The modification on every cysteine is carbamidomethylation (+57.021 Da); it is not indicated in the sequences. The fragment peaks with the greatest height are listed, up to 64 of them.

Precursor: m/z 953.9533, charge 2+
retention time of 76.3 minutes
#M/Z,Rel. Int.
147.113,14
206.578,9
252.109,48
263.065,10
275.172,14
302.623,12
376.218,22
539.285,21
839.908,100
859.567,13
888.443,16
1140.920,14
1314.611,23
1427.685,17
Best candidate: MPHNLEEQFEIYTQK 99%
Mods: none | Chemical formula: C85H127N21O27S | Monoisotopic mass: 1905.8931 Da | Precursor error: -0.6 ppm | Backbone bonds with an ion: 8 of 14 | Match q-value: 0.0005 | Measured neutral mass: 1905.892 Da | Order taken from the database: H3-N4, E6-I11
Annotation:
| m/z | ion |
|---|---|
| 147.113 | y1 |
| 252.109 | internal-HN |
| 275.172 | y2 |
| 376.218 | y3 |
| 539.285 | y4 |
| 839.908 | y13(2+) |
| 888.443 | y14(2+) |
| 1314.611 | y10 |
| 1427.685 | y11 |

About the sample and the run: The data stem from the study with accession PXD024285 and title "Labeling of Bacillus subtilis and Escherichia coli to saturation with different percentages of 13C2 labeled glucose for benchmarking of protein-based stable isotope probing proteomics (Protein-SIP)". The study's record names Escherichia coli and Bacillus subtilis subsp. subtilis 6051-HGW. Benchmark for protein-based stable isotope probing: Escherichia coli and Bacillus subtilis pure cultures were grown to saturation labeling with glucose in which 0 to 10% was replaced by single-carbon labeled 13C2 glucose (eight levels, triplicate cultures). Proteomes were measured to test algorithms estimating 13C content of peptides. The sample: strain: ATCC 6051; material: cells; medium: Bacillus minimal medium with glucose; treatment: glucose-2-13C labeling; dose: 0% 13C2 glucose (natural abundance). Protein digestion was performed with trypsin. Fragmentation: HCD; instrument: Q Exactive Plus.